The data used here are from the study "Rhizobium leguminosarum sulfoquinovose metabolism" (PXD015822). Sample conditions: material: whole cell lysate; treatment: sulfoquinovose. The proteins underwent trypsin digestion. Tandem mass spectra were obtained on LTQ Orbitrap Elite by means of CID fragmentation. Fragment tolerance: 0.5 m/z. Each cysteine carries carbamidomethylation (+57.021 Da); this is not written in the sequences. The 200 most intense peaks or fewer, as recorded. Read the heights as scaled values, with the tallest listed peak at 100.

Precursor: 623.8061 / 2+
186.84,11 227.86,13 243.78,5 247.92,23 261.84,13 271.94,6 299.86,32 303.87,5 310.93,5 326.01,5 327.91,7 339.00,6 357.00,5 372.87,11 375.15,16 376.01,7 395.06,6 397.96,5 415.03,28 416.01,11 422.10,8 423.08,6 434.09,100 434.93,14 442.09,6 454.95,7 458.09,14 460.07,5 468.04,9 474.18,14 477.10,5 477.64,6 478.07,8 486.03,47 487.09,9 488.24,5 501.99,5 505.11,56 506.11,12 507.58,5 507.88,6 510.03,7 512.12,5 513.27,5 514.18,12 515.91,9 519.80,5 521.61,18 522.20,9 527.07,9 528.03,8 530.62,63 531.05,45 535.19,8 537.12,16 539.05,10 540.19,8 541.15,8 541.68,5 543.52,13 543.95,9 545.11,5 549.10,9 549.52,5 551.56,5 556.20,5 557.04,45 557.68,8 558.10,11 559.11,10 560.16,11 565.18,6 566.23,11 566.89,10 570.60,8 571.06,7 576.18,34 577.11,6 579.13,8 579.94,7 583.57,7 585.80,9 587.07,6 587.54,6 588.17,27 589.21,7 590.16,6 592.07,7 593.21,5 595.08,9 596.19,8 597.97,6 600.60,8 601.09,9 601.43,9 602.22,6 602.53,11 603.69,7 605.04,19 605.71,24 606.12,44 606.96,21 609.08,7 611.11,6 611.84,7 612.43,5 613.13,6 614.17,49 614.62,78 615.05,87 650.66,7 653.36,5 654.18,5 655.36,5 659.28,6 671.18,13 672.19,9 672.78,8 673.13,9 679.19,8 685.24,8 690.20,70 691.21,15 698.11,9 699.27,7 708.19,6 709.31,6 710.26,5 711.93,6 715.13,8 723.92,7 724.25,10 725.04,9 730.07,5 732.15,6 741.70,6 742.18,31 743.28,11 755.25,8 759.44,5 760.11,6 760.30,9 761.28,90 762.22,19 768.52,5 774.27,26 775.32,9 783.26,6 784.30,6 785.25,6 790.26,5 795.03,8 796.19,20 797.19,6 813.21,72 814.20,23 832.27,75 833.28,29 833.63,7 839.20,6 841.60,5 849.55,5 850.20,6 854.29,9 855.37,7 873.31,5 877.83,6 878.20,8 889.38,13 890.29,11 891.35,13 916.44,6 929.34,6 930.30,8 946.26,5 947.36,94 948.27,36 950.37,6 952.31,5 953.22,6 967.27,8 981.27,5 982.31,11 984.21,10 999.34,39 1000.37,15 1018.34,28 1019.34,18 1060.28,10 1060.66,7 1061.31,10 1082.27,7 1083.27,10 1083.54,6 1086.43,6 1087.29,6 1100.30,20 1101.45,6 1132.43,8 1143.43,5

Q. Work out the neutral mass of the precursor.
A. By the relation M = (m/z − 1.00728) × 2, M is 1245.598 Da.

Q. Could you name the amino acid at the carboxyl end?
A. Lysine, K.

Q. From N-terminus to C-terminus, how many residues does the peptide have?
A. Its length is 12 residues.

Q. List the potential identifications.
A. DALDAANAAWTK
Probability correct: 99%

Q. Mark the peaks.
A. y3 at 434.09, y9 at 947.36, y7 at 761.28, parent-H2O^2 at 614.62, y8 at 832.27, b9 at 813.21, y6 at 690.20, y10^2 at 530.62, y4 at 505.11, b5 at 486.03, b6 at 557.04, b10 at 999.34, y9 isotope at 948.27, y5 at 576.18, b3 at 299.86, b8 at 742.18, y8 isotope at 833.28, b4 at 415.03, b9 isotope at 814.20, y2 at 247.92, b11 at 1100.30, b9-NH3 at 796.19, y7 isotope at 762.22, y6 isotope at 691.21, b10 isotope at 1000.37, y9^2 at 474.18, a5 at 458.09, y3 isotope at 434.93, b7 at 671.18, y4 isotope at 506.11, b10-NH3 at 982.31, b2 at 186.84, y11^2 at 566.23, b4 isotope at 416.01, y10 at 1060.28, b5-H2O at 468.04, y9-NH3 at 930.30, y9-H2O at 929.34, b11 isotope at 1101.45, y5 isotope at 577.11, b9-NH3 isotope at 797.19, b10-H2O at 981.27